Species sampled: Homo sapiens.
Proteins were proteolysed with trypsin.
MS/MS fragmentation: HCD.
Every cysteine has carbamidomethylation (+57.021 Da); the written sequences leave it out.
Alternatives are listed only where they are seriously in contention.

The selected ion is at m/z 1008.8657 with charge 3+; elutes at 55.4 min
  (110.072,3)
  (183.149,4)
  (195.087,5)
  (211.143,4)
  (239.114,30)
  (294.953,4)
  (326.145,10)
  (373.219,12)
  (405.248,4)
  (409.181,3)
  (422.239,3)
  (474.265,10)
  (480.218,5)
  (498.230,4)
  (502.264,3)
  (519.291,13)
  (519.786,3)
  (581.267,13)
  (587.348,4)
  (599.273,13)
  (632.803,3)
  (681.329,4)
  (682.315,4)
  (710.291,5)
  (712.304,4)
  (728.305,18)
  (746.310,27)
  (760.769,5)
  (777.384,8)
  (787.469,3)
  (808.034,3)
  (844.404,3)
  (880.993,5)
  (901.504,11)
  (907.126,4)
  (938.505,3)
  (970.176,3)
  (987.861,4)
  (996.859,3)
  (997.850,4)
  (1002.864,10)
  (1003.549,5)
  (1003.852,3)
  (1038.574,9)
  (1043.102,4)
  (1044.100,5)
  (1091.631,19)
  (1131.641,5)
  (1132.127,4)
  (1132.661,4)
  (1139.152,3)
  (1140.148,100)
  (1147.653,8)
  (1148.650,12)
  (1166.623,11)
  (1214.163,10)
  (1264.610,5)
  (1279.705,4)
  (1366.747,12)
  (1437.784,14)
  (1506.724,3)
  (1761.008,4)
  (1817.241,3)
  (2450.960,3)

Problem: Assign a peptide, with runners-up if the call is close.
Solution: THSTATM[+15.9949]PPPINPILASLQHNSILTPTR
Certainty: very strong

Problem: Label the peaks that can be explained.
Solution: 110.072 immonium H; 183.149 int PI-CO; 211.143 int PI; 239.114 b2; 326.145 b3; 373.219 y3; 405.248 int PPPI; 409.181 b4-H2O; 422.239 int PPIN; 474.265 y4; 480.218 b5-H2O; 498.230 b5; 519.291 int PPPIN; 519.786 y9++; 581.267 b6-H2O; 587.348 y5; 599.273 b6; 632.803 b12++; 681.329 b13++; 682.315 b7-CH4SO; 728.305 b7-H2O; 746.310 b7; 787.469 y7; 880.993 y16++; 901.504 y8; 1002.864 precursor-H2O+++; 1038.574 y9; 1043.102 y19++; 1091.631 y20++; 1131.641 y21-NH3++; 1140.148 y21++; 1166.623 y10; 1264.610 b12; 1279.705 y11; 1366.747 y12; 1437.784 y13; 1761.008 y16